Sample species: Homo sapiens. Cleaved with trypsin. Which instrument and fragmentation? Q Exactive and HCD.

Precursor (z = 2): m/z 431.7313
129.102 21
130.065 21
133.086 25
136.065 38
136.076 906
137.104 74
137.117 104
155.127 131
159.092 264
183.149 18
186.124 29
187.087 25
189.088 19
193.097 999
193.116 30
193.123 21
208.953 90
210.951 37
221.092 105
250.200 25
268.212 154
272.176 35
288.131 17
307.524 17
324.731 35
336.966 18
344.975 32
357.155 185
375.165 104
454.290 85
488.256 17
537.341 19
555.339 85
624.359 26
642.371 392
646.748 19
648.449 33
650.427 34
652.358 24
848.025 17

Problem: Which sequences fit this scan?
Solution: GYSTWLK[Label:13C(6)15N(2)]
Confidence in the match: 0.99

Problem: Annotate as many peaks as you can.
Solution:
a2	193.097
Y immonium	136.076
y5	642.371
W immonium	159.092
int(STW-H2O)	357.155
y2	268.212
y1	155.127
b2	221.092
int(STW)	375.165
y1-H2O	137.117
y3	454.290
y4	555.339
y5-H2O	624.359
y2-H2O	250.200
int(ST)	189.088

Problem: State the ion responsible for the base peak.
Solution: Ion a2 is the peak at m/z 193.097: the first 2 residues (GY), charge 1+, minus CO.

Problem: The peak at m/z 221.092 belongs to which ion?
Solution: The peak at m/z 221.092 is the ion b2, which here means the first 2 residues (GY), charge 1+.